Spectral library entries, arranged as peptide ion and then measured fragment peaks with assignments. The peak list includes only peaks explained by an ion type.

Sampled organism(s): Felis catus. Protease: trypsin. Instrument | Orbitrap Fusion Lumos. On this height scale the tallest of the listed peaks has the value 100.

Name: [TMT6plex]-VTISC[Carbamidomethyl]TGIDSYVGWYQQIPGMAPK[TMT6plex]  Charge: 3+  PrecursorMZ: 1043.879
136.075	29	Imm-Y
155.081	9	int(PG)
159.091	22	Imm-W
216.113	3	int(GW-CO)
230.170	31	tag ion
244.108	7	int(GW)
257.124	7	int(QQ)
286.122	8	int(PGM)
292.129	17	int(YQ)
301.243	6	a1
329.239	12	b1
357.159	7	int(PGMA)
376.276	18	y1
415.245	3	y6 2+
420.188	5	int(YQQ)
430.287	11	b2
473.329	100	y2
515.377	3	a3
543.371	15	b3
544.368	21	y3
630.403	11	b4
675.407	3	y4
732.428	8	y5
762.439	3	a5
790.435	10	b5
829.481	69	y6
863.488	3	a6
891.482	10	b6
942.566	4	y7
948.504	24	b7
1033.591	4	a8
1061.588	11	b8
1176.615	15	b9
1245.634	7	b10-H2O
1246.638	7	b10-H2O isotope
1263.646	11	b10
1398.713	3	a11
1426.706	7	b11
1427.712	8	b11 isotope
1525.778	4	b12
1526.777	5	b12 isotope
1582.799	4	b13
Probability correct: 99%

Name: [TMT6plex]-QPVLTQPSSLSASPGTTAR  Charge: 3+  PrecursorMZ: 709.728
101.071	14	Imm-Q
157.097	10	int(PS-CO)
167.082	12	int(PS-H2O)
169.134	15	int(PV-CO)
175.119	23	y1
185.092	14	int(PS)
197.129	13	int(PV)
212.104	7	int(TQ-H2O)
230.114	13	int(TQ)
230.170	73	tag ion
330.235	21	a1
358.230	100	b1
455.281	10	b2
505.275	8	y5
526.357	21	a3
554.352	81	b3
585.301	11	y6-NH3
602.328	52	y6
639.441	8	a4
667.437	77	b4
689.360	42	y7
750.474	29	b5-H2O
760.398	37	y8
768.484	36	b5
847.429	79	y9
868.552	8	a6
878.531	17	b6-H2O
896.544	43	b6
960.515	16	y10
1047.549	18	y11
1134.582	13	y12
1213.618	7	y13-H2O
1214.625	8	y13-H2O isotope
1231.633	40	y13
Probability correct: 99%

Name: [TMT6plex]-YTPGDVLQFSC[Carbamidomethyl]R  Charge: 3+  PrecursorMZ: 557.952
101.071	3	Imm-Q
120.080	5	Imm-F
158.092	4	y1-NH3
175.118	15	y1
230.170	25	tag ion
242.149	3	int(LQ)
270.108	6	int(PGD)
318.122	6	y2-NH3
335.150	5	y2
340.152	6	y5-H2O 2+
365.238	3	a1
393.233	10	b1
405.155	4	y3-NH3
422.182	11	y3
466.285	3	a2
494.281	26	b2
569.250	30	y4
648.355	6	b4
679.298	7	y5-H2O
680.283	13	y5-NH3
697.309	31	y5
763.383	100	b5
810.393	16	y6
862.451	26	b6
Probability correct: 99%

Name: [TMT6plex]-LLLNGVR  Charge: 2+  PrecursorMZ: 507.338
112.087	5	Imm-R-NH3
158.093	26	y1-NH3
172.072	7	int(NG)
175.119	84	y1
227.176	6	int(LL)
230.171	100	tag ion
271.141	7	int(NGV)
314.183	11	y3-NH3
315.260	27	a1
331.210	8	y3
343.255	56	b1
428.226	19	y4-NH3
428.345	5	a2
445.254	13	y4
456.339	77	b2
498.333	21	prec-H2O 2+
498.824	18	prec-NH3 2+
558.337	18	y5
569.423	64	b3
655.470	6	a4
671.421	50	y6
683.467	43	b4
712.492	7	a5
740.488	96	b5
822.535	6	b6-NH3
Probability correct: 99%

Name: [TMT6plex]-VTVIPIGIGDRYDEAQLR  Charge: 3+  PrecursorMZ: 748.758
101.071	11	Imm-Q
136.075	25	Imm-Y
158.092	16	y1-NH3
173.128	11	int(TV-CO)
175.119	48	y1
183.149	19	int(IP-CO)
201.123	18	int(TV)
211.144	11	int(IP)
230.170	100	tag ion
268.166	18	int(PIG)
301.244	24	a1
329.239	30	b1
402.291	11	a2
430.287	44	b2
487.300	22	y4
501.360	13	a3
511.346	12	b3-H2O
525.770	31	y8 2+
529.356	61	b3
616.342	45	y5
642.440	86	b4
743.089	16	prec-NH3 3+
801.913	19	y14 2+
814.964	11	b13 2+
879.480	11	b14 2+
879.988	23	b14 2+ isotope
894.433	11	y7
909.599	11	b7
958.518	18	y17 2+
979.028	9	b16 2+
1033.508	9	y8-NH3
1035.569	11	b17 2+
1205.559	18	y10-NH3
1375.657	15	y12-NH3
1585.802	16	y14-NH3
1586.802	18	y14-NH3 isotope
Probability correct: 99%